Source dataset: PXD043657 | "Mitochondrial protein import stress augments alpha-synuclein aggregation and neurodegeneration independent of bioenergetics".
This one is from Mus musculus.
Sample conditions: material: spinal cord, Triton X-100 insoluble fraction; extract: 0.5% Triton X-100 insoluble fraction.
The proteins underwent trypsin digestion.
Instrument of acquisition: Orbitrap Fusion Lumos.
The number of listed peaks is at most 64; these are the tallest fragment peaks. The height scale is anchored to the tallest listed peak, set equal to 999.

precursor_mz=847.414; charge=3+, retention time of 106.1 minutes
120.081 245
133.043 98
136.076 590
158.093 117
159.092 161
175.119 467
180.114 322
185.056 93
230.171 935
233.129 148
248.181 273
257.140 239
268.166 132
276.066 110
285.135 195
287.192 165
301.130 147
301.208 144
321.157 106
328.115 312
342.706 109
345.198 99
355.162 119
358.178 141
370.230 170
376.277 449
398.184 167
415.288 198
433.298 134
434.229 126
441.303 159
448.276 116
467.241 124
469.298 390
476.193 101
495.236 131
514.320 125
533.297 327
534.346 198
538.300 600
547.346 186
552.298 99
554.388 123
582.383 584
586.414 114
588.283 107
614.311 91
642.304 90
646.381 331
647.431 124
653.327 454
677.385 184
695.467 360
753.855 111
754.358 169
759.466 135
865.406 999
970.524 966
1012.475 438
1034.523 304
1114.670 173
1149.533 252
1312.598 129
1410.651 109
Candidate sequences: {"(tmt)-GM(ox)VLLC(cam)DPPYHFPDDLSYR": 0.99}
Mods: a TMT 6/10/11-plex tag on the N-terminus, oxidation on M2 and carbamidomethylation on C6
Chemical formula: C112[13C]4H171N26[15N]O33S2
Theoretical neutral mass: 2539.2079 Da
Intensity explained: 67%
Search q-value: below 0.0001
Protein: Contactin-1 (Cntn1, P12960)
Protein positions: 153-171
Precursor neutral mass: 2539.220 Da
Order not fixed by the main ion series: C6-D7, P13-D14, L16-Y18
Marked peaks: y1 +R at 175.12 | y4 +LSY at 538.30 | y5 +D at 653.33 | y7 +PD at 865.41 | y8 +F at 1012.48 | y9 +H at 1149.53 | y10 +Y at 1312.60 | y12 2+ +PP at 753.86 | b1 +(tmt)-G at 287.19 | b2 +M(ox) at 434.23 | b3 +V at 533.30 | b4 +L at 646.38 | b5 +L at 759.47 | b7 +C(cam)D at 1034.52 | y1-NH3 at 158.09 | y2-NH3 at 321.16 | b2-CH4SO at 370.23 | b3-CH4SO at 469.30 | b4-CH4SO at 582.38 | b5-CH4SO at 695.47 | b7-CH4SO at 970.52 | internal-PDD at 328.12 | internal-PPY at 358.18 | internal-PYH at 398.18 | internal-PPYH at 495.24 | internal-PPYHF at 642.30 | immonium F at 120.08 | immonium C(cam) at 133.04 | immonium Y at 136.08 | intact tag at 230.17 | y12 2+ isotope at 754.36